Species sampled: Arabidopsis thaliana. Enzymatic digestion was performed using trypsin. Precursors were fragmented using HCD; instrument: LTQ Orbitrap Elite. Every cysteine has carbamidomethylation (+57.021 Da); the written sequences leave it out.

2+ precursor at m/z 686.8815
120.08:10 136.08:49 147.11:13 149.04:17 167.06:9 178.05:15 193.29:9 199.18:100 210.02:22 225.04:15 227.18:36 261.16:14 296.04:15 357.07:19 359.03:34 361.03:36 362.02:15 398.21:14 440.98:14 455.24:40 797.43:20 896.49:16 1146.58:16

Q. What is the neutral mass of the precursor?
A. 1371.748 Da [(m/z − 1.00728) × 2].

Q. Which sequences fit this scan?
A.
#1 LIYSVSAALGHNK - secure

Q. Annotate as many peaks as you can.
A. y1 = 147.11; y2 = 261.16; y3 = 398.21; y4 = 455.24; y8 = 797.43; y9 = 896.49; y11 = 1146.58; b2 = 227.18; a2 = 199.18; Imm-Y = 136.08

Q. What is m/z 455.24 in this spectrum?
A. m/z 455.24 represents y4, namely the last 4 residues (GHNK), charge 1+.

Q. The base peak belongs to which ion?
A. m/z 199.18 is labelled a2, which refers to the first 2 residues (LI), charge 1+, minus CO.

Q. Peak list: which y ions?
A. y1, y2, y3, y4, y8, y9 and y11.

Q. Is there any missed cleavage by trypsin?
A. No missed sites.